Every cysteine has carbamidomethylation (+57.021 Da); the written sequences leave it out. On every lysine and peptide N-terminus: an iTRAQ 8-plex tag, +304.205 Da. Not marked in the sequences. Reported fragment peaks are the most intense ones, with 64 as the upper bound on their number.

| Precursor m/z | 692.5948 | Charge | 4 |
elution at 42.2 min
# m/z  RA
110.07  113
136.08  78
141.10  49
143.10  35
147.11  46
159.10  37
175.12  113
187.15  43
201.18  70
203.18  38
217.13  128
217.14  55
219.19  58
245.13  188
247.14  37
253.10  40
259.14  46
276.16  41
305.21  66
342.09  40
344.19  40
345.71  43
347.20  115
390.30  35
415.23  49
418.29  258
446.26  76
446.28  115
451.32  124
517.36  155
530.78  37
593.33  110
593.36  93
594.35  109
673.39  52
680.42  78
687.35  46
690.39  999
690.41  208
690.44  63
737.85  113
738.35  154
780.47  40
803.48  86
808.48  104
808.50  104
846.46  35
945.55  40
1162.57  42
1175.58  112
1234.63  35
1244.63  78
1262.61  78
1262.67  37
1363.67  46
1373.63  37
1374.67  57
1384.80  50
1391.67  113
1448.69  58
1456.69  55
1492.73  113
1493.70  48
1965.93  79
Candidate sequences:
1. LVYQHDDSETIEDDIPFVATR	0.99
Modifications: only the fixed ones; Precursor mass error: -5.6 ppm; Backbone bonds with an ion: 18 of 20; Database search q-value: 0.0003; Source protein: Chondroitin sulfate proteoglycan 4 (Cspg4, Q8VHY0); Location: 975-995; Taxon: Mus musculus; Measured neutral mass: 2766.350 Da
Assignments:
imm(H): 110.07
imm(Y): 136.08
y(1)+: 175.12
FV internal: 247.14
y(2)-NH3+: 259.14
y(2)+: 276.16
PFV internal: 344.19
y(3)+: 347.20
a(1)+: 390.30
PFVA internal: 415.23
b(1)+: 418.29
y(4)+: 446.28
b(2)+: 517.36
b(6)++: 530.78
y(5)+: 593.33
b(3)+: 680.42
y(6)+: 690.39
b(10)-H2O++: 737.85
b(10)-NH3++: 738.35
y(7)+: 803.48
b(4)+: 808.48
b(5)+: 945.55
y(10)+: 1162.57
b(7)+: 1175.58
a(8)+: 1234.63
b(8)-H2O+: 1244.63
b(8)+: 1262.61
a(9)+: 1363.67
b(9)-H2O+: 1373.63
b(9)-NH3+: 1374.67
b(9)+: 1391.67
b(10)+: 1492.73

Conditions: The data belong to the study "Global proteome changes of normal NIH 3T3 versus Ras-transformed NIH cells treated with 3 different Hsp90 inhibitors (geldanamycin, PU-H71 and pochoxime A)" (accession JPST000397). The biological material was derived from Mus musculus. The sample: material: cultured fibroblast cells; time: 24 h treatment; medium: DMEM with 10% fetal bovine serum; mixed in run: normal NIH-3T3 and Ras-transformed NIH-3T3 cells treated with vehicle (DMSO), geldanamycin, PU-H71 or pochoxime A. Protein digestion was performed with trypsin. Mass spectrometer used: TripleTOF 5600.